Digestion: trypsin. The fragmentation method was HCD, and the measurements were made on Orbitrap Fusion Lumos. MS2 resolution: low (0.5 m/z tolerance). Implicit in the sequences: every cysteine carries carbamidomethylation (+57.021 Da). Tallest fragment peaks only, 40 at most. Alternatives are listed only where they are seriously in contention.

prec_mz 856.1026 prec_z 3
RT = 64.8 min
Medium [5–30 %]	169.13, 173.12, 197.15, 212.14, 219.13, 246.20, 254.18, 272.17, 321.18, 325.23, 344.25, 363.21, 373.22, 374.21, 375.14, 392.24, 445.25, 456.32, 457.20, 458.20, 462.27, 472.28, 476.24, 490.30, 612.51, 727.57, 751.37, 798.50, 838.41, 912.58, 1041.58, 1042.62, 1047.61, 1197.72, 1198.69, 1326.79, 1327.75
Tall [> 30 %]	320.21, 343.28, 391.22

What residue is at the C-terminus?
K, that is, lysine.

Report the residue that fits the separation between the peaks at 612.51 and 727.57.
Taking the difference yields 115.06, in agreement with aspartate (D), residue mass 115.03.

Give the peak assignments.
246.20 y2
343.28 y3
456.32 y4
612.51 y6
727.57 y7
798.50 y8
912.58 y9
1041.58 y10
1197.72 y12
1326.79 y13
173.12 b2
320.21 b3
391.22 b4
490.30 b5
325.23 y3-H2O
373.22 b4-H2O
472.28 b5-H2O
363.21 a4
462.27 a5
392.24 b4+i
1042.62 y10+i
1198.69 y12+i
1327.75 y13+i

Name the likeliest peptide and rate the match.
TAFAVPNYTFQEGVENADGVIPVK
Match confidence: 0.99

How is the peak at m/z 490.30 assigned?
m/z 490.30 is labelled b5, which refers to the first 5 residues (TAFAV), charge 1+.

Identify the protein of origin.
Uncharacterized protein (Tb04.2H8.690, Q583Y4), residues 410 to 433.